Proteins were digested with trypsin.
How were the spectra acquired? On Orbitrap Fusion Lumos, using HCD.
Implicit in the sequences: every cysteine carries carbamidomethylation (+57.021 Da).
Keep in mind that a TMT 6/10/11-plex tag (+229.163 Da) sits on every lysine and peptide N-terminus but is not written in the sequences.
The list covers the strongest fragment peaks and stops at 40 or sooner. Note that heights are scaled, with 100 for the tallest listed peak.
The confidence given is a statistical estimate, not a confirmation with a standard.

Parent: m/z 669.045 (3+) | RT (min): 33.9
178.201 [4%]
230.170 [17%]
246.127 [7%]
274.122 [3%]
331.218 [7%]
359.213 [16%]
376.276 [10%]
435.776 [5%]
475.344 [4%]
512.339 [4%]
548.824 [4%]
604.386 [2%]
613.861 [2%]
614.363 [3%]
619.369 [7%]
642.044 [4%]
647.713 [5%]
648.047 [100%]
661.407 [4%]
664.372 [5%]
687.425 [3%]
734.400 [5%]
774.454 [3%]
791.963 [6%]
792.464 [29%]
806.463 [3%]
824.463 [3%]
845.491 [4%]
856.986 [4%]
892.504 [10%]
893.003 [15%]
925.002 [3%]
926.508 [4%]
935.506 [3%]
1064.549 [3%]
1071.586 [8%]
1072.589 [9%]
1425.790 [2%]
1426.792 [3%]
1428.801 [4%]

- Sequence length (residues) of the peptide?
  12 residues.

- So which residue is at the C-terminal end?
  Lysine [K].

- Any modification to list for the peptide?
  Yes, the peptide bears oxidation on M9.

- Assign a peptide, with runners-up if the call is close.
  EPGKPEASM[+15.9949]EVK
Posterior probability: 99%

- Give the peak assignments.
  376.276,y1
475.344,y2
604.386,y3
359.213,b1
435.776,b4²⁺
548.824,b6²⁺
687.425,y4-CH4SO
734.400,y4-NH3
774.454,y5-CH4SO
845.491,y6-CH4SO
1071.586,y8-CH4SO
331.218,a1
647.713,precursor-CH4SO³⁺
230.170,cleaved tag
1072.589,y8-CH4SO iso1

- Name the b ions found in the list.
  b1, b4 and b6.